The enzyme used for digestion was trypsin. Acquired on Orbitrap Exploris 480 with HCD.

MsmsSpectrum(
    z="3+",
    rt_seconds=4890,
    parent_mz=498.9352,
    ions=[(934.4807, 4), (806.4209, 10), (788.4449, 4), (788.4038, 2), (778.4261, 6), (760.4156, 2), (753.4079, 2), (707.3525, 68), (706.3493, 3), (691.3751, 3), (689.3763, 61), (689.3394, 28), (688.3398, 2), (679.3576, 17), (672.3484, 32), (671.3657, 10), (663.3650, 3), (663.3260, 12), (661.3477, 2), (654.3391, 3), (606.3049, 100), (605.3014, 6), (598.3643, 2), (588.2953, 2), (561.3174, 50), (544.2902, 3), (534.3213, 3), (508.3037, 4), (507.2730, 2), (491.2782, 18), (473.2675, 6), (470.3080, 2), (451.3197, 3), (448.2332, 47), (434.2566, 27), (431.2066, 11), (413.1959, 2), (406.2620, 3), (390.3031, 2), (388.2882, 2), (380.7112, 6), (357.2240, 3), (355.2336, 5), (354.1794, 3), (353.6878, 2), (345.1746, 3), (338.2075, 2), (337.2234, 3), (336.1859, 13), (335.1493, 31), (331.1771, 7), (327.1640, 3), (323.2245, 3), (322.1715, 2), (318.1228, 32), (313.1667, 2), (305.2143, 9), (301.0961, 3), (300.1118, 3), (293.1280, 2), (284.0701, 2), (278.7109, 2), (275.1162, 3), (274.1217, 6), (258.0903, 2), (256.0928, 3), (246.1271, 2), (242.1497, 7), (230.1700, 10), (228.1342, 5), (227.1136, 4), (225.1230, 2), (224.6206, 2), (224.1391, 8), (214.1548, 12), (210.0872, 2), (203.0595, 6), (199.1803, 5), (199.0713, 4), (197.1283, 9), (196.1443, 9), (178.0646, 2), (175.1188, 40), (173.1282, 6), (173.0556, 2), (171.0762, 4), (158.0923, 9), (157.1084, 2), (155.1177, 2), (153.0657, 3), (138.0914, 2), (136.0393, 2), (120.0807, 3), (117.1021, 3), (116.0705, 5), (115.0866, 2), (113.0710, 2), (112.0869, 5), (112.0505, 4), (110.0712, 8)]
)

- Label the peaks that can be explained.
  112.0869: Imm-R-NH3, 157.1084: y1-H2O, 158.0923: y1-NH3, 173.0556: int GD, 175.1188: y1, 214.1548: int QL-CO, 224.6206: y3++, 228.1342: int VQ, 242.1497: int QL, 246.1271: int LC(+57.02)-CO, 274.1217: int LC(+57.02), 305.2143: whole tag, 318.1228: y2-NH3, 335.1493: y2, 355.2336: int QLL, 406.2620: a1, 431.2066: y3-NH3, 434.2566: b1, 448.2332: y3, 473.2675: b2-H2O, 491.2782: b2, 544.2902: y4-NH3, 561.3174: y4, 588.2953: b3-H2O, 606.3049: b3, 672.3484: y5-NH3, 679.3576: a4, 689.3394: b4-H2O, 689.3763: y5, 707.3525: b4, 778.4261: a5, 788.4038: b5-H2O, 788.4449: y6, 806.4209: b5, 934.4807: b6

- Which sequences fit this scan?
    (+304.21)-EGDTVQLLC(+57.02)R, probability 0.99

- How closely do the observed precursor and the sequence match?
  The theoretical m/z is 498.9350, which gives an error of +0.3 ppm.

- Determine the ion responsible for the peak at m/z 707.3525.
  m/z 707.3525 = b4; the first 4 residues (EGDT), charge 1+.